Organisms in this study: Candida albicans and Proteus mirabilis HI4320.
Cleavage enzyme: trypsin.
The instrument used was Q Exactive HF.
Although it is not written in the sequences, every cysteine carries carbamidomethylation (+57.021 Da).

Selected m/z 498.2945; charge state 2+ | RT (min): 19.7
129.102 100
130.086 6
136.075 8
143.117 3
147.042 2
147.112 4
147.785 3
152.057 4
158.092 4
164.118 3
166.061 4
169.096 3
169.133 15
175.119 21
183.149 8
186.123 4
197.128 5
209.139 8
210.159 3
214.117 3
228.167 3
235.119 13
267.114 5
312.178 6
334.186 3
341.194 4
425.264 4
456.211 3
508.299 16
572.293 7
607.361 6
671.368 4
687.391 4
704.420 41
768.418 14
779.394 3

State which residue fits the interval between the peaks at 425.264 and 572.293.
Subtraction gives 147.029, which matches the residue mass of methionine (M) with oxidation (147.035).

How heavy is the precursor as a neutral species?
From (m/z − 1.00728) × 2 we get 994.574 Da.

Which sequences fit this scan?
* KVPVM[+15.9949]LHR	99%

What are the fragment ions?
704.420 -> y6-CH4SO, 175.119 -> y1, 508.299 -> y4-CH4SO, 768.418 -> y6, 572.293 -> y4, 312.178 -> y2, 158.092 -> y1-NH3, 671.368 -> y5, 425.264 -> y3, 210.159 -> b2-H2O, 228.167 -> b2

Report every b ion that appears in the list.
b2.

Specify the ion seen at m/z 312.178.
m/z: 312.178 | Ion: y2 | Description: the last 2 residues (HR), charge 1+